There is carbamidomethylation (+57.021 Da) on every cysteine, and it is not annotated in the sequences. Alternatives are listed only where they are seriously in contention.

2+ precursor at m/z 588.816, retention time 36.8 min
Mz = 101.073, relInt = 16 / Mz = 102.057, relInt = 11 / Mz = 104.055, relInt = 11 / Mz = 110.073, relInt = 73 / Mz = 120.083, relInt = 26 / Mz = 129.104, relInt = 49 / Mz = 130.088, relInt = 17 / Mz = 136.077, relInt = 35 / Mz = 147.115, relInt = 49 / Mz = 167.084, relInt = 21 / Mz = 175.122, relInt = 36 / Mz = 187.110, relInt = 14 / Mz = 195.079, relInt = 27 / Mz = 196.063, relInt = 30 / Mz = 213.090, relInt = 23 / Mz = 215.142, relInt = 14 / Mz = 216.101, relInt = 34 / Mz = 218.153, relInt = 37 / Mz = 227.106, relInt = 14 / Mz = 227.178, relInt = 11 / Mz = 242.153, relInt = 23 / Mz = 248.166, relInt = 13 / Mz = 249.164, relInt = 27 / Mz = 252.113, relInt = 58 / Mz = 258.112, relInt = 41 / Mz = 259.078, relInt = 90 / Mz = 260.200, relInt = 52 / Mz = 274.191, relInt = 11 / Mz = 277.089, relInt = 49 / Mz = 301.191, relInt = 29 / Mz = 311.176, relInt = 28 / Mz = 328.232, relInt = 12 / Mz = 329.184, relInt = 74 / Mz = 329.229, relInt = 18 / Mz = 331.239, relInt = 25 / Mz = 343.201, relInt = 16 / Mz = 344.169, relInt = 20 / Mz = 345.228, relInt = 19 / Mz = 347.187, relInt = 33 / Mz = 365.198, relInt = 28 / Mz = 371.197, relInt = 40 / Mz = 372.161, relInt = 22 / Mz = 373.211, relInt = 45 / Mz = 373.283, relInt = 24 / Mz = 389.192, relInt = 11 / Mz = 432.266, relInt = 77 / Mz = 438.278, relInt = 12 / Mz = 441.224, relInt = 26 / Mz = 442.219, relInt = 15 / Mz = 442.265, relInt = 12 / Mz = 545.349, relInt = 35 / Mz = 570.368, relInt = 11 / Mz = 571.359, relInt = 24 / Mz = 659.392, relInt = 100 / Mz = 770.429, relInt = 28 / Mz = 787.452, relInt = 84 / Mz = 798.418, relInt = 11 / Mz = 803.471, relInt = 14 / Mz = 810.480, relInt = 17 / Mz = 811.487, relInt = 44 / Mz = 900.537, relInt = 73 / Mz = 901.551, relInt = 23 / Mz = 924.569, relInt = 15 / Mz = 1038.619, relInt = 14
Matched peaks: imm. Q 101.07, a1+ 102.06, imm. M 104.06, y1+ 175.12, b2-CH4SO+ 213.09, b2-H2O+ 259.08, y2+ 274.19, b2+ 277.09, y3+ 345.23, b3-H2O+ 372.16, int. M(ox)IQ 389.19, y4+ 432.27, y5+ 545.35, y6+ 659.39, y7-NH3+ 770.43, y7+ 787.45, y8+ 900.54
Proposed peptide: EM(ox)IQNISAVR (0.99)
Mods: oxidation on M2 | Calculated mass: 1175.5969 Da | Explained intensity: 35% | Backbone bonds with an ion: 8 of 9 | Order not fixed by the main ion series: E1-M2

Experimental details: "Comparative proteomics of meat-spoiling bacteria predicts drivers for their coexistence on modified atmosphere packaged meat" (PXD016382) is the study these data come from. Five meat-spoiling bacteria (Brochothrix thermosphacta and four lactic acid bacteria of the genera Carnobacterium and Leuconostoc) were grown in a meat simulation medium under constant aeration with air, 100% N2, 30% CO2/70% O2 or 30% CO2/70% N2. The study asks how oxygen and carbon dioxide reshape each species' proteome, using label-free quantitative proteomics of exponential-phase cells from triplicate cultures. Sample details: material: bacterial cells; medium: meat simulation medium; time: exponential growth phase. The digestion used trypsin. Mass spectrometer Q Exactive HF-X, fragmentation HCD.